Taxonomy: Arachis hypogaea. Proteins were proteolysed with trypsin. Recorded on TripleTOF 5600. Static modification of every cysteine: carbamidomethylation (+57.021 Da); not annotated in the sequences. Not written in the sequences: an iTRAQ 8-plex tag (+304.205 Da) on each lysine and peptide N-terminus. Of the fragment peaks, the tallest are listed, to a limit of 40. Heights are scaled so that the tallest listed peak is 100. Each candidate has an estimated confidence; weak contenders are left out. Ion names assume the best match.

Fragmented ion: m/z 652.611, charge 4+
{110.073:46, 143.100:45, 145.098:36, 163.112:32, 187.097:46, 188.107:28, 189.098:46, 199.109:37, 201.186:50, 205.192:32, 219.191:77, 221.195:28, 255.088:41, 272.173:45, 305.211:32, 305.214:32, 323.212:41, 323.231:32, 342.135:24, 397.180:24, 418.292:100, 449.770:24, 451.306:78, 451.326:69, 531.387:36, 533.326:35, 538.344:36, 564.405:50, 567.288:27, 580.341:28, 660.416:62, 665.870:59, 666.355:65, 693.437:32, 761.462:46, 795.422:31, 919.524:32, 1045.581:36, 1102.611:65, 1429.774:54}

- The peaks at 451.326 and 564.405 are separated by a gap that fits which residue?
  gap=113.079; residue=leucine or isoleucine (L/I); residue mass=113.084

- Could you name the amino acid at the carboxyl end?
  Lysine, symbol K.

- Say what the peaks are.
  451.326  y1 +K
564.405  y2 +L
693.437  y3 +E
919.524  y5 +PE
418.292  b1 +L
531.387  b2 +I
660.416  b3 +E
761.462  b4 +T
449.770  b5²⁺ +H
1045.581  b6 +F
1102.611  b7 +G
665.870  b9²⁺ +ID
1429.774  b10 +V
110.073  imm(H)
305.211  cleaved tag

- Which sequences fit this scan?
  LIETHFGIDVATSPEELK
Estimated probability: 0.99

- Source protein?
  EF-hand domain-containing protein (Ahy_A01g003983, A0A445EUE7), residues 402 to 419 (shared; other genes: 1).